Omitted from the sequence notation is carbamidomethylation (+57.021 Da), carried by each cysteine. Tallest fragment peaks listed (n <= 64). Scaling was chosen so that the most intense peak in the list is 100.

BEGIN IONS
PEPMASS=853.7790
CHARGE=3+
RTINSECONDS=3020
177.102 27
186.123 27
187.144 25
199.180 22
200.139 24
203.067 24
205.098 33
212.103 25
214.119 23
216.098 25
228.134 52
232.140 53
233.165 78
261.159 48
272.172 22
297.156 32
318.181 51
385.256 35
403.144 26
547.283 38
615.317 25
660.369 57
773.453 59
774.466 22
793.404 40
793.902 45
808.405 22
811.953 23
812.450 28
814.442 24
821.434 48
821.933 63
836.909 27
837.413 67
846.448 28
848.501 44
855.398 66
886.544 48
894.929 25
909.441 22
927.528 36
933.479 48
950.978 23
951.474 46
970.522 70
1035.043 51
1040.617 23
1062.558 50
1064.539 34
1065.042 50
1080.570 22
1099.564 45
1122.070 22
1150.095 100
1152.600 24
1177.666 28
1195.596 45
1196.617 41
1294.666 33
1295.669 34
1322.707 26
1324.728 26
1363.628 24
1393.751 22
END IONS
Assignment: LFTEEGGDRPNFPNVLILLSDGR (very likely)
Mods: none | Monoisotopic mass: 2558.3129 Da | Bonds covered: 10 of 22 | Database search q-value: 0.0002 | Observed mass: 2558.315 Da
Peak assignments: 232.14: y2, 547.28: y5, 660.37: y6, 773.45: y7, 886.54: y8, 970.52: y18++, 1035.04: y19++, 1099.56: y20++, 1150.10: y21++, 261.16: b2, 1363.63: b12, 233.17: a2
Likely co-fragmented peptide: GFLINLIDSPGHVDFSSEVTAALR (3+), giving 205.10: b2, 318.18: b3, 1080.57: y10, 1195.60: y11, 1294.67: y12

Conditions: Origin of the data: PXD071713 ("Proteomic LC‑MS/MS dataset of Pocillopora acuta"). Source species: Pocillopora acuta. Recorded for this sample: material: whole larvae (pool of 10); time: planula larva. The peptides result from digestion with trypsin. MS2 spectra: HCD, acquired on Q Exactive HF.